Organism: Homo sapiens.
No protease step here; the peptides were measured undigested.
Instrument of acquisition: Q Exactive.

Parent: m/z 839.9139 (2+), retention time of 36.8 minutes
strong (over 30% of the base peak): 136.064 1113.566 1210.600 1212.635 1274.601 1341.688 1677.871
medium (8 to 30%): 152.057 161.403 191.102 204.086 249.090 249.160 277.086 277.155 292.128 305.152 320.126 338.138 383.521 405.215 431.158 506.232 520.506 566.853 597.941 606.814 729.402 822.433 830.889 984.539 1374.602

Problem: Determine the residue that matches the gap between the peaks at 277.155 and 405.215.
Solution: That is a gap of 128.060, so it matches glutamine (Q) (residue mass 128.059).

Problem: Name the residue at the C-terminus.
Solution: Alanine (A)

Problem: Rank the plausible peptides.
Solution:
- IYQPRAPSAEVEM(+15.99)TA: 0.99

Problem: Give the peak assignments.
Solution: y2 = 191.102; internal-M(+15.99)T = 249.090; a2 = 249.160; internal-EM(+15.99) = 277.086; b2 = 277.155; internal-YQ = 292.128; y3-H2O = 320.126; y3 = 338.138; b3 = 405.215; b11^2 = 606.814; b6 = 729.402; b10 = 1113.566; y12-CH4SO = 1210.600; b11 = 1212.635; y12 = 1274.601; b12 = 1341.688